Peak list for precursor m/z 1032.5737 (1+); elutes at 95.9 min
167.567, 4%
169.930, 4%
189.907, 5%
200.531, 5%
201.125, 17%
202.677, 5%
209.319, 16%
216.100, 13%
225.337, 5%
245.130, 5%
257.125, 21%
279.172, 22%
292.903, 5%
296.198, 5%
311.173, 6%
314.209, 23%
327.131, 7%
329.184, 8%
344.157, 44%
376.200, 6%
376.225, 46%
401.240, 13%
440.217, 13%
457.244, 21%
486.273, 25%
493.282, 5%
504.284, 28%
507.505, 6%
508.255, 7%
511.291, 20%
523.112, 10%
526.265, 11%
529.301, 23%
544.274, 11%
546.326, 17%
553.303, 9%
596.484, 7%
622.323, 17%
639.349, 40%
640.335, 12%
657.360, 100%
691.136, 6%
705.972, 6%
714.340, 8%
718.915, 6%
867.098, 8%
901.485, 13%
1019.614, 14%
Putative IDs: {"SLLSQQPFL": "99%"}
Formula: C48H77N11O14
Monoisotopic mass: 1031.5651 Da
Precursor mass error: +1.2 ppm
Intensity explained: 69%
Measured neutral mass: 1031.566 Da
Annotated peaks:
279.172	y2+
376.225	y3+
504.284	y4+
201.125	b2+
314.209	b3+
401.240	b4+
529.301	b5+
657.360	b6+
901.485	b8+
486.273	y4-H2O+
511.291	b5-H2O+
639.349	b6-H2O+
640.335	b6-NH3+
216.100	SQ internal
245.130	PF internal
257.125	QQ internal
311.173	LSQ-H2O internal
329.184	LSQ internal
344.157	SQQ internal
457.244	LSQQ internal

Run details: The specimen is from Homo sapiens. The sample: material: leukemic blasts; clinical group: acute myeloid leukemia; extract: MHC class I peptides. There was no protease digestion in this experiment. The peptides were measured on Q Exactive HF.